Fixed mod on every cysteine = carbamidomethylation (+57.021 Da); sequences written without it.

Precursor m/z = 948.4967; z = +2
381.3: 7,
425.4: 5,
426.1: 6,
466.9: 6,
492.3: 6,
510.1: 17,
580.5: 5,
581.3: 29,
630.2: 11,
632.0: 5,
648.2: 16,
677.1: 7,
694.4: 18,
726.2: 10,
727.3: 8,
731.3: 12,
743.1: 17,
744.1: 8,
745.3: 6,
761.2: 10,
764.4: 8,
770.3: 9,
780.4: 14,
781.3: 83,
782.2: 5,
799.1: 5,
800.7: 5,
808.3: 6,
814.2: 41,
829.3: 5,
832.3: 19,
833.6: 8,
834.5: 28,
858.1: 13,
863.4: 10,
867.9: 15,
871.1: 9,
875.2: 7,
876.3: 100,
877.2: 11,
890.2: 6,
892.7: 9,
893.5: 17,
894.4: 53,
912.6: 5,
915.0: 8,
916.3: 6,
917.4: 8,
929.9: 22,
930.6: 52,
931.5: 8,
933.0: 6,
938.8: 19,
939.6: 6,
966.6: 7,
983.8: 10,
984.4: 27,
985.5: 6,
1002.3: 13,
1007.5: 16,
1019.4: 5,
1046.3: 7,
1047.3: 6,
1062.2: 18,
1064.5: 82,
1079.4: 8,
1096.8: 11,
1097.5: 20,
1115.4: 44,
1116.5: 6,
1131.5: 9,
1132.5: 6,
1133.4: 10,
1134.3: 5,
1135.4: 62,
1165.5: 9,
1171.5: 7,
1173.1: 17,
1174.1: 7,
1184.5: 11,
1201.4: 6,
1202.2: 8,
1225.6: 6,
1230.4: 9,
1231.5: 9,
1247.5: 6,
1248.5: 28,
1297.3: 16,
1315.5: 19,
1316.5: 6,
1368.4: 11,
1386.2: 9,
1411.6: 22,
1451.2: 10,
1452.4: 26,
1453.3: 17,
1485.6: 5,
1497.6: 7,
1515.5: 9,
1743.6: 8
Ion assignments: 381.3 (y3 +NNK[+6.0201]) | 510.1 (y4 +E) | 581.3 (y5 +A) | 781.3 (y7 +SL) | 894.4 (y8 +L) | 1007.5 (y9 +L) | 1064.5 (y10 +G) | 1135.4 (y11 +A) | 1248.5 (y12 +L) | 1411.6 (y13 +Y) | 770.3 (y14++ +Q) | 876.3 (y16++ +PD) | 648.2 (b6) | 761.2 (b7 +L) | 832.3 (b8 +A) | 1002.3 (b10 +GL) | 1115.4 (b11 +L) | 1315.5 (b13 +SL) | 1743.6 (b17) | 677.1 (y6-NH3) | 764.4 (y7-NH3) | 630.2 (b6-H2O) | 743.1 (b7-H2O) | 814.2 (b8-H2O) | 984.4 (b10-H2O) | 1097.5 (b11-H2O) | 1184.5 (b12-H2O) | 1497.6 (b15-H2O) | 782.2 (y7 M+1) | 985.5 (b10-H2O M+1) | 1116.5 (b11 M+1) | 1316.5 (b13 M+1)
Rank 1: GSPDQYLAGLLSLAENNK[+6.0201]
Confidence: 99%
Explained intensity: 54%; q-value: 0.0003; From protein: Deoxyribonuclease TATDN1 (Tatdn1, Q6P8M1); Neutral mass: 1894.979 Da

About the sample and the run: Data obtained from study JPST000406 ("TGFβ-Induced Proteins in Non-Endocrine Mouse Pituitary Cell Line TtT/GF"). In terms of species, the sample is from Mus musculus. Sample details: strain: TtT/GF; material: cultured cells; silac mix: vehicle (light) and SB431542 TGFβ receptor I inhibitor (heavy); fraction: fraction 3. Enzymatic digestion was performed using trypsin. The measurements were made on LTQ Orbitrap. Fragment m/z values are accurate only to about 0.5.